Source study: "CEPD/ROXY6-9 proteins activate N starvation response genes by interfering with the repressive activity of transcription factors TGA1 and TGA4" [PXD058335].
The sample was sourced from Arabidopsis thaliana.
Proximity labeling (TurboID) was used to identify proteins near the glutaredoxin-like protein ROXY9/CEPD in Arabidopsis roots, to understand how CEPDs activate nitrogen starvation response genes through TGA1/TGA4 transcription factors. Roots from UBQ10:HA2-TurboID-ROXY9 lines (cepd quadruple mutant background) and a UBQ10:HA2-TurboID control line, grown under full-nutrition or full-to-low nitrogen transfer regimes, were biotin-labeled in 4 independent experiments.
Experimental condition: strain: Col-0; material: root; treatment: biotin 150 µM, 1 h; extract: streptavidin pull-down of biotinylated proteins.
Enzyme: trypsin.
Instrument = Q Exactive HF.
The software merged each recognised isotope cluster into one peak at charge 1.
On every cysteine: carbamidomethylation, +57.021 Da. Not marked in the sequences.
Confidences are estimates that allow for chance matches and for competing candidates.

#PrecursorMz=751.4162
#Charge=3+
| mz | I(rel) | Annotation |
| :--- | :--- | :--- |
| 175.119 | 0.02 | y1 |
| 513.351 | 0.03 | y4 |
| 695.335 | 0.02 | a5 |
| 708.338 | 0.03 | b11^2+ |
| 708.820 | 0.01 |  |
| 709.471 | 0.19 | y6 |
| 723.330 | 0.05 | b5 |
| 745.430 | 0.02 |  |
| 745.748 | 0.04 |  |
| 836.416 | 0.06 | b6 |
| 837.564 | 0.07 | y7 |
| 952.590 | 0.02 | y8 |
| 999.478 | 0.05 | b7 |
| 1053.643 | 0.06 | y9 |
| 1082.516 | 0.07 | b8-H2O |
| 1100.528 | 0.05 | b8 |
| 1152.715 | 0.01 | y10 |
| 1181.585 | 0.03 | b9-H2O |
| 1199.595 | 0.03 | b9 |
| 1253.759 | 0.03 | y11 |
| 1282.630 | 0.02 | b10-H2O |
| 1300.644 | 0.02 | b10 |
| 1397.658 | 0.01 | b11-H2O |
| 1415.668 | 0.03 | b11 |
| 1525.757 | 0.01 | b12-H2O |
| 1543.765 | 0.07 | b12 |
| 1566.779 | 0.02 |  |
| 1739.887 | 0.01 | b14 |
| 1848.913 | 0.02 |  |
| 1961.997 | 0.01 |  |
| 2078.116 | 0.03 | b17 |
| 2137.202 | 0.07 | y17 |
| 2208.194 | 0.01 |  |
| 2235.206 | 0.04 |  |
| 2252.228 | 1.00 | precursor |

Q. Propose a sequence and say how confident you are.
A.
1) DRQWHLYTVTDKPVPIKR | confident, 99%

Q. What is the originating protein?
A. Acetyl-CoA carboxylase 1 (ACC1, Q38970), residues 1287 to 1304 (not unique: other genes encoding it, 3).

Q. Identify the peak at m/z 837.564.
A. For m/z 837.564, the assignment is y7: the last 7 residues (KPVPIKR), charge 1+.

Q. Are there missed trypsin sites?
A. The count is 2, after R2 and K17.

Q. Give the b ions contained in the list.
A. b5, b6, b7, b8, b9, b10, b11, b12, b14 and b17.